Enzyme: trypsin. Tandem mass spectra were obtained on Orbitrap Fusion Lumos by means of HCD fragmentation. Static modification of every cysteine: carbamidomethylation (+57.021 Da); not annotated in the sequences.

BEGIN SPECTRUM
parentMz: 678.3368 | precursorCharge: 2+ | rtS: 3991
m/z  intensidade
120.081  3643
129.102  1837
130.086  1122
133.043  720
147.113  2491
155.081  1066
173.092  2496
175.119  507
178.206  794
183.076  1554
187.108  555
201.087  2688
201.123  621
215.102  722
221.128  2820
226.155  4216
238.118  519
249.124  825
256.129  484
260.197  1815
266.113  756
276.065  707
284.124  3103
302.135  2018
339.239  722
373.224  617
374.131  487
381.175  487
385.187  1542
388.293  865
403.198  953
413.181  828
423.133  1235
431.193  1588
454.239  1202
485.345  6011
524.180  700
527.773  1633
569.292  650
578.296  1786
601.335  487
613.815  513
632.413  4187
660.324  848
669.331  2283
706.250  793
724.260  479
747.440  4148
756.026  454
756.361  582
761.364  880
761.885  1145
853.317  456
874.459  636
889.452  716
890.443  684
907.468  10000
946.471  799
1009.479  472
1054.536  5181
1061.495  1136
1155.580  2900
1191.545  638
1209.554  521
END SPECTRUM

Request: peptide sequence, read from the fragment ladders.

Taking the precursor at m/z 678.3368 with its charge of 2+, we get a neutral mass of 1354.659 Da.

y series, read from the C-terminus, beginning at water plus a proton (19.018):
y1 147.113: +128.095 = K
y2 260.197: +113.084 = L/I
y3 388.293: +128.096 = K
y4 485.345: +97.052 = P
y5 632.413: +147.068 = F
y6 747.440: +115.027 = D
y7 907.468: +160.028 = C(+57.02)
y8 1054.536: +147.068 = F
y9 1155.580: +101.044 = T
Last y ion to whole peptide (MH+): 200.09 = a mass that would fit A + E

The b ladder begins at 1.007 (a proton) and is read from the N-terminus:
b2 201.087: +200.080 = a mass that would fit A + E
b3 302.135: +101.048 = T
b 724.260: +422.125 = a gap of unknown composition
b 1209.554: +485.294 = a gap of unknown composition
Step from the final b ion to the whole peptide (MH+ - H2O): 128.10 = K

Putting the steps together: {200.080}TFCDFPKLK. This is not a full sequence. L is written for L/I.

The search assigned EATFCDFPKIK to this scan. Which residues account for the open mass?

Gap 200.080 -> EA (200.080)
Total: 1354.659 Da calculated, 1354.659 Da from the precursor.

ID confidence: high, 99%
Labelled peaks: 147.11 y1, 260.20 y2, 388.29 y3, 485.35 y4, 632.41 y5, 747.44 y6, 907.47 y7, 454.24 y7++, 1054.54 y8, 527.77 y8++, 1155.58 y9, 578.30 y9++, 613.82 y10++, 201.09 b2, 302.14 b3, 724.26 b6, 1209.55 b10, 129.10 y1-H2O, 130.09 y1-NH3, 889.45 y7-H2O, 890.44 y7-NH3, 569.29 y9-H2O++, 183.08 b2-H2O, 284.12 b3-H2O, 431.19 b4-H2O, 706.25 b6-H2O, 853.32 b7-H2O, 1191.55 b10-H2O, 173.09 a2, 669.33 precursor-H2O++, 221.13 internal TF-CO, 226.16 internal PK, 249.12 internal TF, 276.07 internal CD, 339.24 internal PKI, 373.22 internal FPK, 423.13 internal FCD, 524.18 internal TFCD, 120.08 F immonium, 133.04 C(cam) immonium